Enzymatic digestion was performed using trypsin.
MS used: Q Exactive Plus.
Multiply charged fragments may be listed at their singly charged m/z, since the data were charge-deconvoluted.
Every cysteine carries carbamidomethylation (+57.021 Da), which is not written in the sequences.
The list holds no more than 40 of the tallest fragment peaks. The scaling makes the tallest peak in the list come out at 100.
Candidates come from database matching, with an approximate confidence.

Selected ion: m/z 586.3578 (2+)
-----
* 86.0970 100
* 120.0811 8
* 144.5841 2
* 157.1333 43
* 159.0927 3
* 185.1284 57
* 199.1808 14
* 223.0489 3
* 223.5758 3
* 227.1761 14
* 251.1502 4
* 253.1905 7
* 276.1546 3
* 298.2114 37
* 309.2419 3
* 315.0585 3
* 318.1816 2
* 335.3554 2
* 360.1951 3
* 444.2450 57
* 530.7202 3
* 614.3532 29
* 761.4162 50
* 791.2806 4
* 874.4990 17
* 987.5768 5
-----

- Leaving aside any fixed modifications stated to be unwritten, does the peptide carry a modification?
  None.

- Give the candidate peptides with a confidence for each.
  AIILFGLPAEK
Confidence: secure, 99%

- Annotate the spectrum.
  276.15 is y2 | 444.25 is y4 | 614.35 is y6 | 761.42 is y7 | 874.50 is y8 | 987.58 is y9 | 185.13 is b2 | 298.21 is b3 | 157.13 is a2 | 199.18 is int. II-28 | 227.18 is int. II | 318.18 is int. LFG | 86.10 is imm(L/I) | 120.08 is imm(F)

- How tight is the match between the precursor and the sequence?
  Theoretical m/z 586.3579; mass error -0.2 ppm.

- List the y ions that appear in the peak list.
  y2, y4, y6, y7, y8 and y9.

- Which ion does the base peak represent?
  m/z 86.0970 is identified as imm(L/I), representing the immonium ion of leucine or isoleucine.